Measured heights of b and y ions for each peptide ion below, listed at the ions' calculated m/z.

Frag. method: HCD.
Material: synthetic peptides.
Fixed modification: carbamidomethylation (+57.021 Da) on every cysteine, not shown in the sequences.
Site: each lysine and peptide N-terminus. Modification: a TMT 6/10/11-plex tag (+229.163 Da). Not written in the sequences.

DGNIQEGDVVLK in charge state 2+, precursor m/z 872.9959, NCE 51
• 345.1971,599 (b1+)
• 376.2757,280 (y1+)
• 402.2186,420 (b2+)
• 489.3598,130 (y2+)
• 516.2615,999 (b3+)
• 588.4282,40 (y3+)
• 629.3456,160 (b4+)
• 687.4966,20 (y4+)
• 757.4042,90 (b5+)
• 886.4468,20 (b6+)
• 943.4683,20 (b7+)
• 1058.4952,80 (b8+)

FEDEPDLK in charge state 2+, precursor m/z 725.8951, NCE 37
• 376.2757,350 (y1+)
• 377.2386,230 (b1+)
• 489.3598,889 (y2+)
• 506.2812,230 (b2+)
• 604.3867,70 (y3+)
• 621.3082,999 (b3+)
• 701.4395,579 (y4+)
• 750.3508,480 (b4+)
• 830.4821,270 (y5+)
• 847.4035,30 (b5+)
• 945.5090,120 (y6+)
• 962.4305,559 (b6+)
• 1074.5516,110 (y7+)
• 1075.5145,110 (b7+)

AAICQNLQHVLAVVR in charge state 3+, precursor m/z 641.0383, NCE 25
• 175.1190,300 (y1+)
• 274.1874,100 (y2+)
• 301.2073,40 (b1+)
• 372.2444,80 (b2+)
• 373.2558,90 (y3+)
• 397.2558,559 (y7++)
• 444.2929,180 (y4+)
• 461.2851,100 (y8++)
• 485.3285,400 (b3+)
• 517.8271,150 (y9++)
• 557.3770,739 (y5+)
• 574.8486,110 (y10++)
• 633.3347,819 (b9++)
• 638.8779,30 (y11++)
• 645.3591,320 (b4+)
• 656.4454,689 (y6+)
• 682.8690,619 (b10++)
• 718.8932,40 (y12++)
• 739.4110,200 (b11++)
• 773.4177,210 (b5+)
• 774.9296,230 (b12++)
• 775.4352,380 (y13++)
• 793.5043,999 (y7+)
• 810.9538,80 (y14++)
• 824.4637,240 (b13++)
• 873.9979,90 (b14++)
• 887.4606,460 (b6+)
• 921.5629,569 (y8+)
• 1000.5447,250 (b7+)
• 1034.6470,110 (y9+)
• 1128.6033,320 (b8+)
• 1148.6898,60 (y10+)

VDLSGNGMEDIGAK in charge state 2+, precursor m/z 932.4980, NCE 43
• 329.2386,250 (b1+)
• 376.2757,310 (y1+)
• 444.2656,999 (b2+)
• 447.3128,120 (y2+)
• 504.3343,280 (y3+)
• 557.3496,150 (b3+)
• 617.4184,220 (y4+)
• 644.3817,100 (b4+)
• 701.4031,50 (b5+)
• 732.4453,50 (y5+)
• 815.4460,70 (b6+)
• 861.4879,30 (y6+)
• 872.4675,90 (b7+)
• 1003.5080,20 (b8+)
• 1049.5498,10 (y8+)
• 1132.5505,10 (b9+)
• 1247.5775,80 (b10+)

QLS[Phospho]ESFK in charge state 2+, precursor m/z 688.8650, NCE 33
• 358.2288,999 (b1+)
• 376.2757,649 (y1+)
• 471.3128,490 (b2+)
• 523.3442,220 (y2+)
• 610.3762,380 (y3+)
• 638.3112,50 (b3+)
• 739.4188,400 (y4+)
• 767.3538,30 (b4+)
• 854.3858,20 (b5+)
• 906.4171,40 (y5+)
• 1001.4542,40 (b6+)
• 1019.5012,30 (y6+)

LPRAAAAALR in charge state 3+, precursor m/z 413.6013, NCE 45
• 175.1190,909 (y1+)
• 288.2030,90 (y2+)
• 298.7077,140 (b3++)
• 334.2263,20 (b4++)
• 343.2543,999 (b1+)
• 359.2401,120 (y3+)
• 369.7448,90 (b5++)
• 405.2634,200 (b6++)
• 430.2773,210 (y4+)
• 440.3070,30 (b2+)
• 440.7820,150 (b7++)
• 448.7749,70 (y9++)
• 476.3005,20 (b8++)
• 501.3144,250 (y5+)
• 572.3515,180 (y6+)
• 643.3886,280 (y7+)
• 738.4824,20 (b5+)
• 809.5195,50 (b6+)
• 880.5566,90 (b7+)

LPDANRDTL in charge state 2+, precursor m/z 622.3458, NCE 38
• 132.1019,30 (y1+)
• 233.1496,70 (y2+)
• 343.2543,999 (b1+)
• 440.3070,10 (b2+)
• 448.7612,90 (b6++)
• 451.2223,30 (y8++)
• 504.2776,30 (y4+)
• 506.2747,270 (b7++)
• 555.3340,519 (b3+)
• 556.7985,50 (b8++)
• 618.3206,20 (y5+)
• 626.3711,110 (b4+)
• 689.3577,549 (y6+)
• 740.4140,60 (b5+)
• 804.3846,40 (y7+)
• 901.4374,549 (y8+)

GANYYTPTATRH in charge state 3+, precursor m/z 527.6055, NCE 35
• 156.0768,60 (y1+)
• 341.6852,280 (y6++)
• 358.2288,40 (b2+)
• 413.2256,40 (y3+)
• 472.2717,549 (b3+)
• 484.2627,150 (y4+)
• 585.3104,250 (y5+)
• 635.3350,999 (b4+)
• 682.3631,829 (y6+)
• 783.4108,180 (y7+)
• 798.3984,280 (b5+)
• 899.4460,120 (b6+)

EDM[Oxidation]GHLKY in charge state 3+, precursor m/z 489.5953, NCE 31
• 182.0812,60 (y1+)
• 359.2128,30 (b1+)
• 395.2447,150 (y4++)
• 408.1814,430 (b5++)
• 423.7554,40 (y5++)
• 464.7234,90 (b6++)
• 474.2397,619 (b2+)
• 497.2731,150 (y6++)
• 539.3391,999 (y2+)
• 554.7866,10 (y7++)
• 621.2751,60 (b3+)
• 652.4232,779 (y3+)
• 678.2966,220 (b4+)
• 789.4821,20 (y4+)
• 815.3555,50 (b5+)
• 846.5035,30 (y5+)

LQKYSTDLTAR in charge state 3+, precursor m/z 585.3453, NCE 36
• 175.1190,340 (y1+)
• 246.1561,30 (y2+)
• 343.2543,120 (b1+)
• 347.2037,30 (y3+)
• 414.7890,120 (b3++)
• 460.2878,509 (y4+)
• 471.3128,60 (b2+)
• 496.3207,110 (b4++)
• 539.8367,80 (b5++)
• 575.3148,40 (y5+)
• 590.3605,60 (b6++)
• 642.3615,50 (y9++)
• 647.8740,999 (b7++)
• 676.3624,30 (y6+)
• 704.4160,170 (b8++)
• 706.3907,150 (y10++)
• 754.9399,160 (b9++)
• 790.4584,120 (b10++)
• 926.4578,40 (y8+)

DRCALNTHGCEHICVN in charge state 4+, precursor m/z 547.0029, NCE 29
• 133.0608,130 (y1+)
• 232.1292,20 (y2+)
• 251.1528,10 (b2++)
• 345.1971,30 (b1+)
• 392.1598,30 (y3+)
• 399.8714,40 (b8+++)
• 418.8785,20 (b9+++)
• 472.2221,20 (b10+++)
• 480.2502,50 (b6++)
• 485.2152,30 (y12+++)
• 515.2363,100 (b11+++)
• 530.7740,110 (b7++)
• 560.9226,999 (b12+++)
• 598.6173,230 (b13+++)
• 627.8141,20 (b9++)
• 651.9608,250 (b14+++)
• 684.9836,40 (b15+++)
• 707.8295,20 (b10++)
• 772.3508,140 (b11++)
• 840.8802,60 (b12++)
• 988.3975,10 (y8+)

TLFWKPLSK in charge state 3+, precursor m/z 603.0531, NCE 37
• 331.2179,230 (b1+)
• 337.2259,10 (y4++)
• 376.2757,140 (y1+)
• 444.3019,210 (b2+)
• 463.3078,200 (y2+)
• 515.8549,190 (y5++)
• 567.8574,739 (b5++)
• 576.3918,80 (y3+)
• 591.3704,250 (b3+)
• 608.8945,190 (y6++)
• 616.3838,20 (b6++)
• 672.9258,70 (b7++)
• 673.4446,999 (y4+)
• 682.4288,190 (y7++)
• 716.4418,40 (b8++)
• 738.9708,160 (y8++)
• 777.4497,110 (b4+)
• 1030.7025,30 (y5+)
• 1134.7075,20 (b5+)
• 1216.7819,10 (y6+)